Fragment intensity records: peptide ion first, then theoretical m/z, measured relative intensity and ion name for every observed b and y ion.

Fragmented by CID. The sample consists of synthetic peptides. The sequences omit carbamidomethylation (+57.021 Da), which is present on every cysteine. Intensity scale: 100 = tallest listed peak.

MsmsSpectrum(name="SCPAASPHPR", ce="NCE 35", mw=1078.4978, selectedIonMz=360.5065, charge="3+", peaks=[
    (416.7249,100,"y8^2+"),
    (248.0699,20,"b2"),
    (506.2834,1,"y4"),
    (664.3525,1,"y6"),
    (409.2306,1,"y3"),
    (345.1227,1,"b3"),
    (332.6799,1,"y6^2+"),
    (272.1717,1,"y2"),
    (593.3154,1,"y5"),
    (297.1613,1,"y5^2+"),
    (175.1190,1,"y1"),
    (205.1190,1,"y3^2+"),
    (368.1985,1,"y7^2+"),
    (253.6453,1,"y4^2+"),
    (404.6740,1,"b8^2+"),
    (735.3896,1,"y7"),
    (487.1969,1,"b5"),
    (574.2290,1,"b6"),
    (496.7402,1,"y9^2+"),
    (808.3406,1,"b8"),
    (671.2817,1,"b7")
])

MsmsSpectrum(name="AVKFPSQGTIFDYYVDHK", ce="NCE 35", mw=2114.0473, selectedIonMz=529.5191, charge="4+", peaks=[
    (648.9879,100,"y16^3+"),
    (679.3248,29,"y11^2+"),
    (682.0107,11,"y17^3+"),
    (515.2900,10,"b10^2+"),
    (743.3541,7,"y12^2+"),
    (650.8140,7,"y10^2+"),
    (600.2902,6,"y9^2+"),
    (606.2896,5,"y15^3+"),
    (498.2671,5,"y4"),
    (412.7005,4,"y6^2+"),
    (171.1128,4,"b2"),
    (630.3610,4,"b6"),
    (656.9879,4,"b17^3+"),
    (543.7482,4,"y8^2+"),
    (399.1987,4,"y3"),
    (495.9052,3,"y12^3+"),
    (908.9307,3,"y15^2+"),
    (315.6841,3,"b6^2+"),
    (458.7480,3,"b9^2+"),
    (661.3304,3,"y5"),
    (379.7134,2,"b7^2+"),
    (446.2762,2,"b4"),
    (408.2242,2,"b8^2+"),
    (557.2667,2,"y14^3+"),
    (727.8694,2,"b13^2+"),
    (646.3377,2,"b12^2+"),
    (588.8242,2,"b11^2+"),
    (453.2190,1,"y11^3+"),
    (434.2118,1,"y10^3+"),
    (400.5292,1,"y9^3+"),
    (809.4010,1,"b14^2+"),
    (284.1717,1,"y2"),
    (331.1689,1,"y5^2+"),
    (758.4196,1,"b7"),
    (299.2078,1,"b3"),
    (362.8345,1,"y8^3+"),
    (275.4694,1,"y6^3+"),
    (786.8701,1,"y13^2+"),
    (824.3937,1,"y6"),
    (916.4487,1,"b16^2+"),
    (916.4887,1,"b9"),
    (543.3289,1,"b5"),
    (272.1681,1,"b5^2+"),
    (939.4207,1,"y7"),
    (1086.4891,1,"y8"),
    (815.4410,1,"b8"),
    (200.1030,1,"y3^2+"),
    (221.1150,1,"y5^3+"),
    (1022.5124,1,"y17^2+"),
    (972.9781,1,"y16^2+")
])

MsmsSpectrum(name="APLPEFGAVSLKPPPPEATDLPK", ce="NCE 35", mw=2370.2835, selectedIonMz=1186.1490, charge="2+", peaks=[
    (1161.6150,100,"y11"),
    (1210.6830,25,"b12"),
    (1064.5623,20,"y10"),
    (1064.5698,20,"b21^2+"),
    (1289.7100,14,"y12"),
    (1489.8260,12,"y14"),
    (1082.5880,12,"b11"),
    (882.4720,11,"b9"),
    (967.5095,7,"y9"),
    (783.4036,6,"b8"),
    (1588.8945,4,"y15"),
    (1307.7358,4,"b13"),
    (1402.7941,4,"y13"),
    (969.5040,3,"b10"),
    (573.3243,3,"y5"),
    (932.5144,3,"y18^2+"),
    (712.3665,3,"b7"),
    (1716.9530,3,"y17"),
    (644.3614,2,"y6"),
    (1727.9366,2,"b17"),
    (864.4720,2,"b17^2+"),
    (655.3450,2,"b6"),
    (1150.6305,2,"y22^2+"),
    (870.4567,1,"y8"),
    (950.5144,1,"b19^2+"),
    (1404.7886,1,"b14"),
    (1659.9316,1,"y16"),
    (357.2496,1,"y3"),
    (1864.0215,1,"y18"),
    (773.4039,1,"y7"),
    (508.2766,1,"b5"),
    (1798.9738,1,"b18"),
    (1113.0963,1,"b22^2+"),
    (654.3715,1,"b13^2+"),
    (1501.8413,1,"b15"),
    (472.2766,1,"y4"),
    (645.3586,1,"y12^2+"),
    (1900.0215,1,"b19"),
    (858.9802,1,"y17^2+"),
    (830.4694,1,"y16^2+"),
    (581.3112,1,"y11^2+"),
    (997.0356,1,"y19^2+"),
    (1598.8940,1,"b16"),
    (799.9507,1,"b16^2+"),
    (1993.0641,1,"y19"),
    (379.2340,1,"b4"),
    (745.4167,1,"y14^2+"),
    (605.8452,1,"b12^2+")
])

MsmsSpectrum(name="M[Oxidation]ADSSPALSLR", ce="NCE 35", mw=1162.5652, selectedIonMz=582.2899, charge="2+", peaks=[
    (656.4090,100,"y6"),
    (830.4730,52,"y8"),
    (945.5000,52,"y9"),
    (743.4410,41,"y7"),
    (375.2350,41,"y3"),
    (334.1067,23,"b3"),
    (219.0798,23,"b2"),
    (508.1708,22,"b5"),
    (789.3447,19,"b8"),
    (421.1388,17,"b4"),
    (288.2030,9,"y2"),
    (488.3191,8,"y4"),
    (473.2536,7,"y9^2+"),
    (1016.5371,6,"y10"),
    (876.3768,5,"b9"),
    (989.4608,3,"b10"),
    (676.2607,3,"b7"),
    (559.3562,3,"y5"),
    (328.7081,2,"y6^2+"),
    (175.1190,1,"y1"),
    (605.2236,1,"b6"),
    (415.7402,1,"y8^2+"),
    (372.2242,1,"y7^2+")
])

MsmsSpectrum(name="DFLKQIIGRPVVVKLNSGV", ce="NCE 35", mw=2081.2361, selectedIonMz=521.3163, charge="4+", peaks=[
    (655.7263,100,"b18^3+"),
    (656.4103,51,"y18^3+"),
    (612.8748,29,"y12^2+"),
    (733.4481,29,"b13^2+"),
    (683.9139,23,"b12^2+"),
    (607.3875,21,"y17^3+"),
    (607.7085,21,"b16^3+"),
    (669.4168,19,"y13^2+"),
    (504.2816,18,"b4"),
    (634.3797,16,"b11^2+"),
    (636.7192,16,"b17^3+"),
    (429.7578,8,"b7^2+"),
    (745.4243,8,"b6"),
    (569.6928,8,"y16^3+"),
    (569.6942,8,"b15^3+"),
    (632.3402,8,"b5"),
    (617.3617,7,"y6"),
    (484.3083,7,"y14^3+"),
    (506.3135,7,"y10^2+"),
    (489.2667,7,"y5"),
    (489.3012,7,"b13^3+"),
    (458.2686,6,"b8^2+"),
    (716.4301,5,"y7"),
    (456.2784,5,"b12^3+"),
    (373.2158,4,"b6^2+"),
    (408.2529,4,"y8^2+"),
    (536.3191,4,"b9^2+"),
    (446.6136,3,"y13^3+"),
    (815.4985,3,"y8"),
    (584.3641,2,"y11^2+"),
    (584.8455,2,"b10^2+"),
    (263.1026,2,"b2"),
    (423.2556,2,"b11^3+"),
    (376.1827,2,"y4"),
    (376.1867,2,"b3"),
    (390.2328,2,"b10^3+"),
    (262.1397,2,"y3"),
    (408.9189,1,"y12^3+"),
    (789.9882,1,"y15^2+"),
    (357.8818,1,"b9^3+"),
    (175.1077,1,"y2"),
    (797.4956,1,"b14^2+"),
    (316.6738,1,"b5^2+"),
    (531.9995,1,"b14^3+"),
    (526.9945,1,"y15^3+"),
    (910.5776,1,"y17^2+"),
    (309.1845,1,"y6^2+"),
    (858.5084,1,"b7"),
    (914.5670,1,"y9"),
    (854.0356,1,"y16^2+"),
    (854.0376,1,"b15^2+"),
    (1071.6310,1,"b9"),
    (954.5751,1,"b17^2+"),
    (983.0858,1,"b18^2+"),
    (1011.6197,1,"y10"),
    (915.5298,1,"b8")
])

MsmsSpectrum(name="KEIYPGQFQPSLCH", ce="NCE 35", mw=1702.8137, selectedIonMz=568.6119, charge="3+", peaks=[
    (613.2762,100,"y5"),
    (546.2797,97,"b9^2+"),
    (534.2922,34,"b4"),
    (585.7717,28,"y10^2+"),
    (816.4250,20,"b7"),
    (307.1418,20,"y5^2+"),
    (482.2504,17,"b8^2+"),
    (408.7162,14,"b7^2+"),
    (444.7053,12,"y7^2+"),
    (371.1711,12,"y6^2+"),
    (371.2289,12,"b3"),
    (667.3033,9,"y11^2+"),
    (963.4935,7,"b8"),
    (1091.5520,7,"b9"),
    (741.3348,6,"y6"),
    (516.2235,6,"y4"),
    (888.4033,5,"y7"),
    (688.3665,5,"b6"),
    (316.1074,3,"y2"),
    (316.1761,3,"b5^2+"),
    (508.7346,2,"y8^2+"),
    (429.1915,2,"y3"),
    (258.1448,2,"b2"),
    (631.3450,2,"b5"),
    (694.8641,2,"b12^2+"),
    (638.3220,1,"b11^2+"),
    (344.6869,1,"b6^2+"),
    (1275.6368,1,"b11"),
    (215.0994,1,"y3^2+"),
    (1170.5360,1,"y10"),
    (186.1181,1,"b3^2+"),
    (1333.5994,1,"y11"),
    (1073.4833,1,"y9"),
    (1016.4619,1,"y8")
])

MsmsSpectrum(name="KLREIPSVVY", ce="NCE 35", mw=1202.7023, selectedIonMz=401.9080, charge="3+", peaks=[
    (511.8215,100,"b9^2+"),
    (182.0812,10,"y1"),
    (462.2873,5,"b8^2+"),
    (281.1496,1,"y2"),
    (380.2180,1,"y3"),
    (923.5673,1,"b8"),
    (320.7107,1,"b5^2+"),
    (481.7689,1,"y8^2+"),
    (564.3028,1,"y5"),
    (412.7531,1,"b7^2+"),
    (640.4141,1,"b5"),
    (806.4294,1,"y7"),
    (824.4988,1,"b7"),
    (264.1686,1,"b4^2+"),
    (242.1863,1,"b2"),
    (467.2500,1,"y4"),
    (538.3110,1,"y9^2+")
])

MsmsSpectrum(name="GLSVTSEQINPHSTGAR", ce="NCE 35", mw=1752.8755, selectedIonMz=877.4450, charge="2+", peaks=[
    (725.3689,100,"y7"),
    (839.4119,76,"y8"),
    (726.3599,41,"b14^2+"),
    (952.4959,26,"y9"),
    (1080.5544,22,"y10"),
    (491.2572,19,"y5"),
    (1296.6292,16,"y12"),
    (792.3923,16,"y15^2+"),
    (1263.6328,14,"b12"),
    (699.3420,13,"y13^2+"),
    (1397.6768,12,"y13"),
    (1029.5211,12,"b10"),
    (1209.5970,11,"y11"),
    (915.4782,10,"b9"),
    (628.3162,10,"y6"),
    (1350.6648,7,"b13"),
    (404.2252,7,"y4"),
    (802.3941,6,"b8"),
    (748.8762,6,"y14^2+"),
    (1451.7125,4,"b14"),
    (1579.7711,4,"b16"),
    (303.1775,3,"y3"),
    (674.3356,3,"b7"),
    (648.8182,3,"y12^2+"),
    (458.2609,3,"b5"),
    (545.2930,2,"b6"),
    (790.3892,2,"b16^2+"),
    (605.3022,1,"y11^2+"),
    (357.2133,1,"b4"),
    (1126.5739,1,"b11"),
    (632.3200,1,"b12^2+"),
    (1508.7340,1,"b15"),
    (258.1448,1,"b3"),
    (1496.7452,1,"y14"),
    (1583.7772,1,"y15"),
    (420.2096,1,"y8^2+"),
    (246.1561,1,"y2")
])

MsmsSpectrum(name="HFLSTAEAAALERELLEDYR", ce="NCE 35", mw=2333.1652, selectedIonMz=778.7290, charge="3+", peaks=[
    (999.4894,100,"b10"),
    (968.9842,66,"y17^2+"),
    (338.1823,59,"y2"),
    (285.1346,22,"b2"),
    (925.4681,14,"y16^2+"),
    (874.9443,9,"y15^2+"),
    (820.4255,6,"b15^2+"),
    (839.4258,6,"y14^2+"),
    (398.2187,3,"b3"),
    (547.2855,3,"y8^2+"),
    (763.8835,3,"b14^2+"),
    (928.4523,3,"b9"),
    (657.3355,3,"b6"),
    (453.2092,3,"y3"),
    (857.4152,3,"b8"),
    (808.4199,2,"y6"),
    (1112.5735,2,"b11"),
    (739.3859,2,"y12^2+"),
    (937.4625,2,"y7"),
    (695.3359,2,"y5"),
    (1241.6161,2,"b12"),
    (786.3781,2,"b7"),
    (699.3622,2,"b13^2+"),
    (485.2507,1,"b4"),
    (703.8674,1,"y11^2+"),
    (582.2518,1,"y4"),
    (586.2984,1,"b5"),
    (668.3488,1,"y10^2+"),
    (1093.5636,1,"y8"),
    (429.2112,1,"b8^2+"),
    (500.2484,1,"b10^2+"),
    (1080.5341,1,"b19^2+"),
    (621.3117,1,"b12^2+"),
    (464.7298,1,"b9^2+"),
    (291.6295,1,"y4^2+"),
    (348.1716,1,"y5^2+"),
    (1639.8439,1,"b15"),
    (1397.7172,1,"b13"),
    (329.1714,1,"b6^2+"),
    (1526.7598,1,"b14"),
    (243.1290,1,"b4^2+"),
    (469.2349,1,"y7^2+"),
    (227.1082,1,"y3^2+"),
    (1548.8016,1,"y13"),
    (1748.8813,1,"y15"),
    (1222.6062,1,"y9"),
    (1477.7645,1,"y12"),
    (1335.6903,1,"y10")
])

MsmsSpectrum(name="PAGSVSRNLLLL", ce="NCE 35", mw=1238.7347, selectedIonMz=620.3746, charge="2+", peaks=[
    (554.8273,100,"b11^2+"),
    (498.2853,76,"b10^2+"),
    (995.5632,35,"b10"),
    (441.7432,25,"b9^2+"),
    (882.4792,12,"b9"),
    (828.5302,10,"y7"),
    (245.1860,8,"y2"),
    (1071.6521,5,"y10"),
    (655.3522,4,"b7"),
    (927.5986,3,"y8"),
    (769.3951,2,"b8"),
    (1108.6473,2,"b11"),
    (385.2012,2,"b8^2+"),
    (226.1186,2,"b3"),
    (741.4981,2,"y6"),
    (412.2191,2,"b5"),
    (313.1506,2,"b4"),
    (358.2700,1,"y3"),
    (1142.6892,1,"y11"),
    (471.3541,1,"y4"),
    (571.8482,1,"y11^2+"),
    (1014.6306,1,"y9"),
    (536.3297,1,"y10^2+"),
    (585.3970,1,"y5"),
    (328.1797,1,"b7^2+"),
    (371.2527,1,"y6^2+"),
    (507.8189,1,"y9^2+")
])

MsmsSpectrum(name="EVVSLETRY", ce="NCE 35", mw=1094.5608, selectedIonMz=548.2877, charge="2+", peaks=[
    (568.2725,100,"y4"),
    (768.3887,82,"y6"),
    (439.2299,48,"y3"),
    (914.4942,44,"b8"),
    (457.7507,41,"b8^2+"),
    (867.4570,40,"y7"),
    (681.3566,29,"y5"),
    (434.2322,29,"y7^2+"),
    (182.0812,26,"y1"),
    (229.1183,19,"b2"),
    (338.1823,15,"y2"),
    (328.1867,13,"b3"),
    (528.3028,10,"b5"),
    (657.3454,7,"b6"),
    (384.6980,6,"y6^2+"),
    (415.2187,5,"b4"),
    (758.3931,4,"b7"),
    (341.1819,1,"y5^2+"),
    (966.5255,1,"y8")
])

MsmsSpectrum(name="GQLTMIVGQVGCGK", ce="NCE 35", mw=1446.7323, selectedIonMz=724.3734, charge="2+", peaks=[
    (705.3348,100,"y7"),
    (804.4033,52,"y8"),
    (421.1864,33,"y4"),
    (917.4873,33,"y9"),
    (743.4120,32,"b7"),
    (1027.5604,30,"b10"),
    (644.3436,22,"b6"),
    (520.2548,22,"y5"),
    (1084.5819,21,"b11"),
    (1149.5754,21,"y11"),
    (648.3134,19,"y6"),
    (364.1649,17,"y3"),
    (1048.5278,16,"y10"),
    (695.8627,15,"y13^2+"),
    (928.4921,15,"b9"),
    (1244.6125,15,"b12"),
    (631.8334,14,"y12^2+"),
    (800.4335,10,"b8"),
    (531.2595,7,"b5"),
    (1262.6595,4,"y12"),
    (400.2191,4,"b4"),
    (1301.6340,4,"b13"),
    (299.1714,3,"b3"),
    (459.2473,2,"y9^2+"),
    (402.7053,1,"y8^2+"),
    (204.1343,1,"y2"),
    (353.1711,1,"y7^2+"),
    (575.2914,1,"y11^2+")
])